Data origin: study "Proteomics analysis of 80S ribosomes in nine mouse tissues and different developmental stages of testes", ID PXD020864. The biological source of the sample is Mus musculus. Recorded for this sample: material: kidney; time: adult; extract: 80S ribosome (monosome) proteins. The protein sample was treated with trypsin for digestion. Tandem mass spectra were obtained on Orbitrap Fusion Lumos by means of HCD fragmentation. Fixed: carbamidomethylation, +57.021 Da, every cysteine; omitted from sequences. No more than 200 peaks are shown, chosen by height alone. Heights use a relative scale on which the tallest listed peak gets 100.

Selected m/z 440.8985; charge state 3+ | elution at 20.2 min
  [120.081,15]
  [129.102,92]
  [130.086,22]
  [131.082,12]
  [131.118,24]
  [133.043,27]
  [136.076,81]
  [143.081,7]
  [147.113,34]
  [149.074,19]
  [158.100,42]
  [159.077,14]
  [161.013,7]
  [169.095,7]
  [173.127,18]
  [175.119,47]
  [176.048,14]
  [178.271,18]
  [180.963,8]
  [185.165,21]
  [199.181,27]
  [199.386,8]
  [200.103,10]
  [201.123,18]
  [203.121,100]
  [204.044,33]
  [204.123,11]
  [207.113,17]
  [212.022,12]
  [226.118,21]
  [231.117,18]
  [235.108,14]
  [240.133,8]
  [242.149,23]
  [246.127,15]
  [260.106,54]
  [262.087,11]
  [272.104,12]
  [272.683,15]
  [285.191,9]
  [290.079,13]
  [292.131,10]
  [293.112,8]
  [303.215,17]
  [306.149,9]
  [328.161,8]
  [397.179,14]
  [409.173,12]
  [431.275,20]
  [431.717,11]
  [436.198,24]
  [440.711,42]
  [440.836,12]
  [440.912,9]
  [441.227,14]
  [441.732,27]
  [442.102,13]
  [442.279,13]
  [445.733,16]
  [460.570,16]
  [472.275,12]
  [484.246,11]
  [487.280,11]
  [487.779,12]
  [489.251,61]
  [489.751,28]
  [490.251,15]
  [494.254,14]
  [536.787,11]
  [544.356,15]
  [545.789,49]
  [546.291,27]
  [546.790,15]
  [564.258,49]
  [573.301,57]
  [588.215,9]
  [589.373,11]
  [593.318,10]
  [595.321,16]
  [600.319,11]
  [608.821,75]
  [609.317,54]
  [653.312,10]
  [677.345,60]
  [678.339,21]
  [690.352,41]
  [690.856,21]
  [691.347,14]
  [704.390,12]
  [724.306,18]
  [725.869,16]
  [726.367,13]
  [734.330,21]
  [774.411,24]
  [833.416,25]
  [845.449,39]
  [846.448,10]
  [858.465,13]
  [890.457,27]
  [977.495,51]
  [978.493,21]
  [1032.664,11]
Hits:
1. MVLSGEDKSNIK (99%)
Modified residues: none | Share of listed intensity explained: 27% | Cleavages seen: 7 of 11 | Order not shown by the fragments: G5-E6, K8-I11
Peak annotations: y_1-H2O+ at 129.10, y_1-NH3+ at 130.09, y_1+ at 147.11, a_2+ at 203.12, a_2+ iso1 at 204.12, b_2+ at 231.12, y_8++ at 445.73, y_9++ at 489.25, y_9++ iso1 at 489.75, y_9++ iso2 at 490.25, y_10-H2O++ at 536.79, y_10++ at 545.79, y_10++ iso1 at 546.29, y_10++ iso2 at 546.79, y_5+ at 589.37, y_11++ at 595.32, y_6+ at 704.39, y_8+ at 890.46, y_9+ at 977.50, y_9+ iso1 at 978.49
Another precursor seems to contribute: LQAAYAGDKADDIQKR/4 at m/z 441.48, with y_1+ at 175.12, b_2+ at 242.15, y_2+ at 303.22, y_3+ at 431.28, y_4+ at 544.36, y_6+ at 774.41, y_7+ at 845.45